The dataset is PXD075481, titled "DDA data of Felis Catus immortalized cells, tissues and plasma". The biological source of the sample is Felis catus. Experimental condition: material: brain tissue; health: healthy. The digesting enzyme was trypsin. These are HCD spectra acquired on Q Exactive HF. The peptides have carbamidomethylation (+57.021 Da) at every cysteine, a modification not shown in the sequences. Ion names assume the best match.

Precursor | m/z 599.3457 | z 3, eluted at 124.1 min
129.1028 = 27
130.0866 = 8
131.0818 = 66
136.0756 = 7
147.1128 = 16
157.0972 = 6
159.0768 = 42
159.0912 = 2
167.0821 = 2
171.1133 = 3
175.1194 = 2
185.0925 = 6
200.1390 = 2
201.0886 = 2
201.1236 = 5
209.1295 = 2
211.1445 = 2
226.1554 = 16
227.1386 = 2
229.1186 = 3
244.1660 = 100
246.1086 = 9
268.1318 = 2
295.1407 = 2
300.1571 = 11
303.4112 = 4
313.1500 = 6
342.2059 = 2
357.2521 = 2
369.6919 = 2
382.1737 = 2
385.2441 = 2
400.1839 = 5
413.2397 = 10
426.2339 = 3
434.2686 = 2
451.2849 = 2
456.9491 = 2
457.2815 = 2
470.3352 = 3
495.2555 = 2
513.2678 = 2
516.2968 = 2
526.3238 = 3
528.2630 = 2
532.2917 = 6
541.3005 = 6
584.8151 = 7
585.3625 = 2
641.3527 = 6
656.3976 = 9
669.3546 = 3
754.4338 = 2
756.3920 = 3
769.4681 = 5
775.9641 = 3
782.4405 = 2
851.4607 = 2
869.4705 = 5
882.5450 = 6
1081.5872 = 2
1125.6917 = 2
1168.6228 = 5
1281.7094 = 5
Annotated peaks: {"147.1128": "y1 +K", "244.1660": "y2 +P", "357.2521": "y3 +I", "470.3352": "y4 +L", "585.3625": "y5 +D", "656.3976": "y6 +A", "385.2441": "y7^2+ +L", "1125.6917": "y10 +KDI", "775.9641": "y14^2+", "159.0768": "b2 +SA", "246.1086": "b3 +S", "129.1028": "y1-H2O", "130.0866": "y1-NH3", "226.1554": "y2-H2O", "227.1386": "y2-NH3", "131.0818": "a2", "157.0972": "int. SP-CO", "167.0821": "int. SP-H2O", "185.0925": "int. SP", "201.1236": "int. DI-CO", "211.1445": "int. IP", "229.1186": "int. DI", "295.1407": "int. PTN-H2O", "300.1571": "int. LAD", "313.1500": "int. PTN", "342.2059": "int. DIL", "400.1839": "int. SPTN", "413.2397": "int. DILA", "426.2339": "int. PTNL", "457.2815": "int. TNLK", "669.3546": "int. PTNLKD"}
Ranking:
1) SASPTNLKDILADLIPK (99%)
Modifications: none
Error: +3.4 ppm
Cleavages seen: 10 of 16
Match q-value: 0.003
Organism: Felis catus
Precursor neutral mass: 1795.015 Da
Cleavage: one end was not made by the enzyme
Order not shown by the fragments: S1-A2, P4-L7, K8-I10